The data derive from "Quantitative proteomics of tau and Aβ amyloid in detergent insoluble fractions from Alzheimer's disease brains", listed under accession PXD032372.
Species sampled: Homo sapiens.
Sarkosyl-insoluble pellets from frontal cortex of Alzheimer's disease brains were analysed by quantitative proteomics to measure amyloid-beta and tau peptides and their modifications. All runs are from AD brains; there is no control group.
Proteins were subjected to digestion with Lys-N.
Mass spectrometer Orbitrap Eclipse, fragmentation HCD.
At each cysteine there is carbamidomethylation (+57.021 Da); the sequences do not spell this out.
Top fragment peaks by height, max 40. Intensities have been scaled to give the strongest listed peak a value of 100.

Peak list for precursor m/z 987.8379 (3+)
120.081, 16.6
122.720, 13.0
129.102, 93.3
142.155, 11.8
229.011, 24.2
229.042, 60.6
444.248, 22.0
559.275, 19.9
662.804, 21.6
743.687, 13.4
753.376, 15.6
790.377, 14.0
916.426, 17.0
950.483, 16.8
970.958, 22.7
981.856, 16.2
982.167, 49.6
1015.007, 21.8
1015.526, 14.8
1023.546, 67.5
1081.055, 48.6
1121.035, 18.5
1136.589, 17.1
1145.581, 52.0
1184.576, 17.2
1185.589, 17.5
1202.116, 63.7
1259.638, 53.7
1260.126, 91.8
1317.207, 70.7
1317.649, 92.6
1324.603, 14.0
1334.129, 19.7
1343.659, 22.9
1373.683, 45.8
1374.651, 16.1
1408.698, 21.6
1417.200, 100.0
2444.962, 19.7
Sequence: KSIDDLEDQLYQQLEQNRRLTNEL
Probability correct: 0.90
Formula: C125H205N37O46
Calculated monoisotopic mass: 2960.4839 Da
Precursor error: +2.7 ppm
Share of listed intensity explained: 43%
Bonds covered: 7 of 23
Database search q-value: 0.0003
Species: Homo sapiens
Measured neutral mass: 2960.492 Da
Order not fixed by the main ion series: I3-D4, Q9-L24
Ion assignments:
  1417.200 y23^2+
  1023.546 y16^2+
  1202.116 y19^2+
  1259.638 y20^2+
  1145.581 y18^2+
  982.167 prec-17^3+
  1081.055 y17^2+
  1373.683 y22^2+
  444.248 b4
  1408.698 y23-17^2+
  559.275 b5
  1136.589 y18-18^2+
  916.426 b8